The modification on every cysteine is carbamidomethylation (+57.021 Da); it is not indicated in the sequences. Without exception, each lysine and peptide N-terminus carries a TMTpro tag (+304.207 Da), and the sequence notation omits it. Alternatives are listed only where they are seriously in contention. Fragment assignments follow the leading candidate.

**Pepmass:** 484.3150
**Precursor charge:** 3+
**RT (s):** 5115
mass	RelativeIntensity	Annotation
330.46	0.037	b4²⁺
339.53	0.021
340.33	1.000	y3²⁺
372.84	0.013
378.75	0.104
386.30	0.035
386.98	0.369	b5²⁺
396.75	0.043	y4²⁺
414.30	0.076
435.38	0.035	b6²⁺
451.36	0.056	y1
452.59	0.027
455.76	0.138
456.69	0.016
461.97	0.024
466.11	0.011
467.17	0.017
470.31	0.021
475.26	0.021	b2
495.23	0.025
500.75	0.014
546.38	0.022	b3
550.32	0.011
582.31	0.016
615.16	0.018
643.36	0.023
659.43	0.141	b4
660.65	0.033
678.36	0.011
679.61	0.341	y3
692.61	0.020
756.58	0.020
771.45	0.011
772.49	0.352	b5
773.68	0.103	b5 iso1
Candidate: GIAIIPMK
Probability correct: 0.99
Other candidates: -
Formula: C55[13C]14H121N11[15N]4O15S
Theoretical neutral mass: 1449.9238 Da
Mass error: -0.5 ppm
Explained intensity: 78%
Bond coverage: 6 of 7
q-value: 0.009
Source protein: Aldehyde oxidase 3 (Aox3, G3X982)
Protein positions: 1002-1009
Taxon: Mus musculus
Precursor neutral mass: 1449.923 Da
Order not shown by the fragments: G1-I2

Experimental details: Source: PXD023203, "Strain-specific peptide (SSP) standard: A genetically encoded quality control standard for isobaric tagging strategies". The specimen is from Mus musculus. Conditions of this sample: material: liver; mixed channels: liver from 8 mouse strains (129S1/SvImJ, A/J, C57BL/6J, CAST/EiJ, NOD/ShiLtJ, NZO/HlLtJ, PWK/PhJ, WSB/EiJ). The peptides come from proteins digested with trypsin. Instrument: Orbitrap Eclipse, CID. Fragment tolerance: 0.5 m/z.